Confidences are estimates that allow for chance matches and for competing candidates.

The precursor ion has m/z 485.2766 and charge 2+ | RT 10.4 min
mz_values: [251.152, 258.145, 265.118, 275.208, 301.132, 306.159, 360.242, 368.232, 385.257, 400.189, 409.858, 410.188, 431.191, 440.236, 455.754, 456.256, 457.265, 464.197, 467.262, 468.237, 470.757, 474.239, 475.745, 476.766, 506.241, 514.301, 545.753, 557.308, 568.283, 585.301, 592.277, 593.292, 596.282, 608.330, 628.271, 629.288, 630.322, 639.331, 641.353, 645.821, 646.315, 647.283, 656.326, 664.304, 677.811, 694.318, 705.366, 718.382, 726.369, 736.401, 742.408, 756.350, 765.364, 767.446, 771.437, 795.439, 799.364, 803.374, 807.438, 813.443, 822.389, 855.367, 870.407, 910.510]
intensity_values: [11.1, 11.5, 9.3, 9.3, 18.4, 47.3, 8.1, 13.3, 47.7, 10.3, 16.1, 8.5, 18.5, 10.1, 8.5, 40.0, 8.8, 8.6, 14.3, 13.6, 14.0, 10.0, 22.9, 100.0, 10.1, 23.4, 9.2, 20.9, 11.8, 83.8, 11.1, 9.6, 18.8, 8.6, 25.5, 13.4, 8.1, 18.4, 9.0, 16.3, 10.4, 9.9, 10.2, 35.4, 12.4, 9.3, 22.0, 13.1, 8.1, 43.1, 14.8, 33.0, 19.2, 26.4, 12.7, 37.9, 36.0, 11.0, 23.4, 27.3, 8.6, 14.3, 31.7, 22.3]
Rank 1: RAVEEPLR
Reliability: near certain
Next best: none found
Modifications: none; Precursor mass error: -1.7 ppm; Share of listed intensity explained: 35%; Bonds covered: 5 of 7; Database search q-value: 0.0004; Species: Myxococcus xanthus; Neutral mass: 968.539 Da
What each peak is:
- 368.232: y3-17
- 385.257: y3
- 456.256: b4
- 476.766: parent-17^2+
- 514.301: y4
- 557.308: a5
- 568.283: b5-17
- 585.301: b5
- 742.408: y6
- 767.446: a7
- 795.439: b7
- 813.443: y7

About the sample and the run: This one is from Myxococcus xanthus. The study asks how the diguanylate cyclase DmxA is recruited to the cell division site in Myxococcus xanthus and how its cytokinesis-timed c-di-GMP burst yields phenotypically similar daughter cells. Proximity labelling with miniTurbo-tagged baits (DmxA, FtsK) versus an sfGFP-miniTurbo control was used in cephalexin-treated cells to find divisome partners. Sample details: material: cells; treatment: biotin 100 µM and cephalexin 35 µg/ml; time: 4 h; medium: 1% CTT liquid medium; extract: streptavidin enrichment of biotinylated proteins, on-bead tryptic digest. Proteins were proteolysed with trypsin. The peptide ions were fragmented by HCD; the mass spectrometer was Orbitrap Exploris 480.